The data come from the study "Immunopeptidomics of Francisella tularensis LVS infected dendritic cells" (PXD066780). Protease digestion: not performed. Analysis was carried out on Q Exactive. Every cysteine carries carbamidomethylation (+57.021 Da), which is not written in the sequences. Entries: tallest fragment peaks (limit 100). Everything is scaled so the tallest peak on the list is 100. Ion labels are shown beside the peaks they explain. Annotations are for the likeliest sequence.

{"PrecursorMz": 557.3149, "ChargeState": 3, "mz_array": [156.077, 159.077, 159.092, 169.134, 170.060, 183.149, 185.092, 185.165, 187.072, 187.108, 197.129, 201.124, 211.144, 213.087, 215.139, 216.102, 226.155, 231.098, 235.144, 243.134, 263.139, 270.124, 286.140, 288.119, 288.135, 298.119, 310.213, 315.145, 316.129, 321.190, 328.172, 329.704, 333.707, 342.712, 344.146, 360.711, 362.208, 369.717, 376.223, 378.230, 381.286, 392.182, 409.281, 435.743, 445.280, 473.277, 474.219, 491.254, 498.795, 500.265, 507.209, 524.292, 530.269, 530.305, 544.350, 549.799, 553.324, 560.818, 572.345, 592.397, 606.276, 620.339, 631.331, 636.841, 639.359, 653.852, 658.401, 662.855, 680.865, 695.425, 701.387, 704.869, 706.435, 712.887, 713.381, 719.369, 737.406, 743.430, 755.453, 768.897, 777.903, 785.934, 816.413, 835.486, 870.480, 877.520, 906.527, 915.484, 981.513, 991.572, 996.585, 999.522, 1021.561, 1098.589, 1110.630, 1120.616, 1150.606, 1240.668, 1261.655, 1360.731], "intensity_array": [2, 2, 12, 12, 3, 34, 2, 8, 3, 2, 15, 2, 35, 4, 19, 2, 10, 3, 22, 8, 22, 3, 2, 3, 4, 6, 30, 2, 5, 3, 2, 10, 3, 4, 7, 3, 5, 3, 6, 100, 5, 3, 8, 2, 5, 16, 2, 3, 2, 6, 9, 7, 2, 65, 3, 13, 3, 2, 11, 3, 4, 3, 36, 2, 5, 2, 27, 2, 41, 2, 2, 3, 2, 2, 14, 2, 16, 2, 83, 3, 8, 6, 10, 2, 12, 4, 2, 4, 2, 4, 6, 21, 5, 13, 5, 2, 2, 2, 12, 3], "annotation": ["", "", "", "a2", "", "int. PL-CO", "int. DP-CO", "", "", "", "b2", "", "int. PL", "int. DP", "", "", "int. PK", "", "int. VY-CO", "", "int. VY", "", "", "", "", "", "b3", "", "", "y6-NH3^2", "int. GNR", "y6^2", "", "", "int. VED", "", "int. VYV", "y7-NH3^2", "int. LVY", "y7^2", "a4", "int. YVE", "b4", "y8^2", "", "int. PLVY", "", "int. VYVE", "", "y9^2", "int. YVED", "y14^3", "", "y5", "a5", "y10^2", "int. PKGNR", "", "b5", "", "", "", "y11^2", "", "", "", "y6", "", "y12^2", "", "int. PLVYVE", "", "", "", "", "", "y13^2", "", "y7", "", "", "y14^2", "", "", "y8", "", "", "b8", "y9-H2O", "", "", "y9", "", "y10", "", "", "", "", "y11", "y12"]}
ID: VPLVYVEDPKGNRIA [0.99]
Formula: C76H124N20O22; Calculated mass: 1668.9199 Da; Intensity explained: 78%; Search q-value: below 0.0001; Organism: Bos taurus; Precursor neutral mass: 1668.923 Da; Order not shown by the fragments: G11-A15